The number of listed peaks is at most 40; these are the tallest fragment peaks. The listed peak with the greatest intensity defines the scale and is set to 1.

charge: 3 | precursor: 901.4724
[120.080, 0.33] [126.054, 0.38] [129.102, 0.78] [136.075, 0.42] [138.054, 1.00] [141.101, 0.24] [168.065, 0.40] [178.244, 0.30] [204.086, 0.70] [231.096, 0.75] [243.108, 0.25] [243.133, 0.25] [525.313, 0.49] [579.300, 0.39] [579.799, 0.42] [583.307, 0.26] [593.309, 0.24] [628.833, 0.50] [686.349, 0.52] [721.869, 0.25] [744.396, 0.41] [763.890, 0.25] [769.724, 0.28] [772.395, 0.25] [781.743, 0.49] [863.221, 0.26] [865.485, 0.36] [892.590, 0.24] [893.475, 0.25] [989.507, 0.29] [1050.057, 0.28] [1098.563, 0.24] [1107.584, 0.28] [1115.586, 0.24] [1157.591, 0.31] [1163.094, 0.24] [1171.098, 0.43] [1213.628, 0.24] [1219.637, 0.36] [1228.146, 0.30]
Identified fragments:
- b5, 525.31
- b8 +PKD, 865.49
- b10 +YE, 1157.59
- b10(2+), 579.30
- b11(2+) +V, 628.83
- b12(2+) +D, 686.35
- b13(2+) +A, 721.87
- b14(2+) +T, 772.40
- b19(2+), 1050.06
- b21(2+) +NQ, 1171.10
- y2-H2O, 231.10
- b20-NH3(2+), 1098.56
- a2, 141.10
- imm(Y), 136.08
- b10(2+)+i, 579.80
Peptide: APSLRPKDYEVDATLKSLNNQIET (probable)
Formula: C117H192N32O41
Calculated monoisotopic mass: 2701.3923 Da
Precursor mass error: +1.1 ppm
Share of listed intensity explained: 39%

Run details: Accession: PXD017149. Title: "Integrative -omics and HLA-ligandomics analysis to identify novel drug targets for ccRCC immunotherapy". Sample organism: Homo sapiens. Conditions of this sample: material: tumor tissue; clinical group: clear cell renal cell carcinoma; extract: HLA class II peptides (Tü39 and L243 immunoprecipitation). Digestion protocol: none (no protease). Fragment spectra were generated by HCD and measured on LTQ Orbitrap.